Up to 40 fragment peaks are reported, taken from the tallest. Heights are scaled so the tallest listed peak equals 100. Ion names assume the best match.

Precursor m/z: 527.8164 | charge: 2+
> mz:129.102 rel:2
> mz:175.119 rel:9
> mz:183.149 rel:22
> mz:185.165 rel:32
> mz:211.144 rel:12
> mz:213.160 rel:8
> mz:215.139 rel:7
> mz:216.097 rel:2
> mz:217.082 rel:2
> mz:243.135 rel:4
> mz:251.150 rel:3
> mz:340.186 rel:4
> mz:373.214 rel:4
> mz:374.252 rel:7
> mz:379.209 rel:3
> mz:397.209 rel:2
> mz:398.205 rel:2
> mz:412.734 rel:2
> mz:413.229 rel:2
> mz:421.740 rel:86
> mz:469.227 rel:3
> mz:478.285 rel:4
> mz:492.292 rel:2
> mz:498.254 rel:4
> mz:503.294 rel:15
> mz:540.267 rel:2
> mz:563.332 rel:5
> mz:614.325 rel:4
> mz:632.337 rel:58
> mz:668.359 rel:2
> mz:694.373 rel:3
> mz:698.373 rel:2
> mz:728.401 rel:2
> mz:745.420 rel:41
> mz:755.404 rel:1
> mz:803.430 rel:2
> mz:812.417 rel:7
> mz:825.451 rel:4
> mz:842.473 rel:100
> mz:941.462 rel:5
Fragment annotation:
- 175.119: y1 +R
- 374.252: y3 +AK
- 503.294: y4 +E
- 632.337: y5 +E
- 745.420: y6 +L
- 373.214: y6++
- 842.473: y7 +P
- 421.740: y7++
- 478.285: y8++ +L
- 213.160: b2 +VL
- 614.325: y5-H2O
- 728.401: y6-NH3
- 825.451: y7-NH3
- 412.734: y7-H2O++
- 413.229: y7-NH3++
- 185.165: a2
- 183.149: internal-LP-CO
- 211.144: internal-LP
- 215.139: internal-LE-CO
- 243.135: internal-LE
- 340.186: internal-PLE
- 469.227: internal-PLEE
- 540.267: internal-PLEEA
- 668.359: internal-PLEEAK
Best candidate: VLPLEEAKR (high)
Modifications: none; Molecular formula: C47H83N13O14; Backbone bonds with an ion: 7 of 8; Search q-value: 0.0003; Precursor neutral mass: 1053.618 Da; Specificity: one end was not made by the enzyme; Order not fixed by the main ion series: A7-K8

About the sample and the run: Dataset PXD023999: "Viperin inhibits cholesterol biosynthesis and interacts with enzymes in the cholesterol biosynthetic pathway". Species sampled: Homo sapiens. Conditions of this sample: strain: HEK293T; material: cells; genotype: 3x-FLAG-viperin overexpression; treatment: anti-FLAG pull-down; extract: anti-FLAG immunoprecipitation. The digestion used trypsin. Fragmentation: HCD; instrument: Orbitrap Fusion.